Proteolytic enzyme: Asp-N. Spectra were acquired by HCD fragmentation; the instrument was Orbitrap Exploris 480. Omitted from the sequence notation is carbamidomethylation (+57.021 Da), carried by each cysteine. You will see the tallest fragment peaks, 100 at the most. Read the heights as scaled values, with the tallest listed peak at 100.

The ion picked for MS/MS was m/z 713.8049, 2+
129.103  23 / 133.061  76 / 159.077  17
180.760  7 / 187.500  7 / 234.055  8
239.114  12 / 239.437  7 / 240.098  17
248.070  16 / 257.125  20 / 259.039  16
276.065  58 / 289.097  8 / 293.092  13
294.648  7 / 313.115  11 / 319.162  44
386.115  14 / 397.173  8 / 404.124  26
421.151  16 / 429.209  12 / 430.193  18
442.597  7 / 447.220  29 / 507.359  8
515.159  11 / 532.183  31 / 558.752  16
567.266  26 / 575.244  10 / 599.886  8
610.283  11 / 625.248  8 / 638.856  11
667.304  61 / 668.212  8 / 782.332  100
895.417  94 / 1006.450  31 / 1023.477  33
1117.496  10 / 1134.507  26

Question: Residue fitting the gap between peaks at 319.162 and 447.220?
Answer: The residue matching the gap of 128.058 is glutamine (Q), residue mass 128.059.

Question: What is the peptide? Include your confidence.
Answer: {"DCQQIDGYQGDK": "very likely, 90%"}

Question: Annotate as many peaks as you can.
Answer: y1-H2O 129.103 | a2 248.070 | int(QQ) 257.125 | b2 276.065 | int(CQ) 289.097 | y3 319.162 | b3-H2O 386.115 | b3 404.124 | y4-H2O 429.209 | y4-NH3 430.193 | y4 447.220 | b4-NH3 515.159 | b4 532.183 | y10-H2O 2+ 567.266 | y5 610.283 | y6 667.304 | y7 782.332 | y8 895.417 | y9-NH3 1006.450 | y9 1023.477 | y10-NH3 1134.507